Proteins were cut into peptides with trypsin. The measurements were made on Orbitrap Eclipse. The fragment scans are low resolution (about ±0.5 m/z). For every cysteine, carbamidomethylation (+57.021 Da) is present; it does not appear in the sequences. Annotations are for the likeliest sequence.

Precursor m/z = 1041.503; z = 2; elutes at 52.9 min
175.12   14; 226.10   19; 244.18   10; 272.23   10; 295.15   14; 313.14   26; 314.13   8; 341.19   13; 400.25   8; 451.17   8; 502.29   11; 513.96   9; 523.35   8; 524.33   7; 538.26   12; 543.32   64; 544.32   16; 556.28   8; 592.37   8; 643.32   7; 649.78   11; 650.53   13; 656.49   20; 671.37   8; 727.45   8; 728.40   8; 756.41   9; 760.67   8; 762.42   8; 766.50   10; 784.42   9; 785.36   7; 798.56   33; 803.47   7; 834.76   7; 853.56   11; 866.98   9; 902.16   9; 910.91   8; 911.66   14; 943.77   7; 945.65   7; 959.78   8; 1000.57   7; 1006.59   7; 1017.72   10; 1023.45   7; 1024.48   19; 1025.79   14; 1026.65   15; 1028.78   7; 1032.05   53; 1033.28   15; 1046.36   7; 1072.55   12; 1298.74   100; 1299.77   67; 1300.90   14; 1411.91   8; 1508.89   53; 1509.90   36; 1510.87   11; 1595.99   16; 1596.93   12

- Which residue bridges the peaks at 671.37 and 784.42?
  It works out to 113.05, which fits leucine or isoleucine (L/I) (residue mass 113.08).

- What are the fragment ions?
  y5 = 543.32; y6 +L = 656.49; y7 +A = 727.45; y8 +A = 798.56; y10 +NC = 1072.55; y12 +PE = 1298.74; y12^2 = 649.78; y13 +L = 1411.91; y14 +P = 1508.89; y15 +S = 1595.99; y17^2 +PQ = 910.91; b7 = 671.37; b8 +L = 784.42; y11-H2O^2 = 592.37; y17-H2O^2 = 902.16; y18-H2O^2 = 945.65; b3-H2O = 244.18; b4-H2O = 341.19; b6-H2O = 556.28; b8-H2O = 766.50; a7 = 643.32; a8 = 756.41; a9 = 853.56; y1 or b2 = 175.12; p-H2O^2 = 1032.05; y5 13C = 544.32; y12 13C = 1299.77; y14 13C = 1509.90; y15 13C = 1596.93

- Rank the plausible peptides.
  SSSPQSPLPENCAALPAAER
Probability: 0.99
Other possibilities: nothing close

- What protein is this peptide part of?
  Uncharacterized protein (TGME49_265840, S8G7H9), residues 307 to 326.